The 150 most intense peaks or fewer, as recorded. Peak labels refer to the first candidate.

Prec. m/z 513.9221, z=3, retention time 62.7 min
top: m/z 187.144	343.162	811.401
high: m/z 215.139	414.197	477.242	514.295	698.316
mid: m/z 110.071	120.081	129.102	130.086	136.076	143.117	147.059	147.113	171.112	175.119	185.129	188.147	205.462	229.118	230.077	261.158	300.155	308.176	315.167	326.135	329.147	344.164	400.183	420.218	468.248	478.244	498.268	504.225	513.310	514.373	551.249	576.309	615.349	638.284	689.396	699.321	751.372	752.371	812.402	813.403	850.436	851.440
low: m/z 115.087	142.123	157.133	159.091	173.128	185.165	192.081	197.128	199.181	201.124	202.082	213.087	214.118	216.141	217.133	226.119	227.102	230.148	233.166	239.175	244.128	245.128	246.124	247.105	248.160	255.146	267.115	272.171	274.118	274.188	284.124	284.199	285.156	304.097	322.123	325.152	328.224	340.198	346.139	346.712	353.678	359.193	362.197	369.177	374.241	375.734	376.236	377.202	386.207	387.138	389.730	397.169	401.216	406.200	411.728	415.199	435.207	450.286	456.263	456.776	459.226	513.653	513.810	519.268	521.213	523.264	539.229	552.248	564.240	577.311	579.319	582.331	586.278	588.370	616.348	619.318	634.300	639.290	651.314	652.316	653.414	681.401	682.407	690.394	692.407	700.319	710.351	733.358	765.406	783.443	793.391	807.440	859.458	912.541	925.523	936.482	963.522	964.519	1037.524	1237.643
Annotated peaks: 147.113: y1 +K | 450.286: y3 +FR | 579.319: y4 +E | 692.407: y5 +L | 346.712: y5++ | 807.440: y6 +D | 936.482: y7 +E | 1037.524: y8 +T | 519.268: y8++ | 1237.643: y10 +SL | 619.318: y10++ | 129.102: y1-H2O | 130.086: y1-NH3 | 217.133: y3-NH3++ | 147.059: a1 | 120.081: imm(F)
Top hit: C(pam)QSLTEDLEFRK
Match confidence: fairly high, 90%
Competing matches: nothing close
Chemical formula: C65H106N18O23S; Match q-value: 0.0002; Protein match: Lamin-B1 (LMNB1, P20700); Protein positions: 198-209; Species: Homo sapiens; Measured neutral mass: 1538.744 Da

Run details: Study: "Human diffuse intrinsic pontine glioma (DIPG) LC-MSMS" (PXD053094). The sample comes from Homo sapiens. The sample: material: anti-Flag immunoprecipitate from whole-cell lysate; extract: Flag affinity pull-down, SDS-PAGE gel bands. The protease used was trypsin. Setup: Q Exactive HF, HCD.